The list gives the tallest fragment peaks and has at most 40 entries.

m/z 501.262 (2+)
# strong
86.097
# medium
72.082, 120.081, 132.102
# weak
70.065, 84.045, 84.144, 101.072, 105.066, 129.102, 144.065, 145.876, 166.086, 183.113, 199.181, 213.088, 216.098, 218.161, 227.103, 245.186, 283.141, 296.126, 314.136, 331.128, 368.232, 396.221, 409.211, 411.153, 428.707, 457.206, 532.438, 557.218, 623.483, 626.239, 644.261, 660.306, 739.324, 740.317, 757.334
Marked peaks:
132.10  y1
245.19  y2
216.10  b2
331.13  b3
557.22  b5
644.26  b6
757.33  b7
411.15  b4-NH3
626.24  b6-H2O
739.32  b7-H2O
740.32  b7-NH3
213.09  internal DP
227.10  internal PE
296.13  internal PES-H2O
314.14  internal PES
70.07  imm(P)
84.05  imm(E-H2O)
86.10  imm(L/I)
101.07  imm(Q)
Best hit: SQDPESLLL [60%]; or PESLENSIL [40%]
Observed mass: 1000.509 Da

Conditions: This sample is of Homo sapiens origin. Sample details: extract: MHC class I immunoprecipitated peptides. No protease digestion was performed before the peptides were measured. The experiment used orbitrap as its mass spectrometer.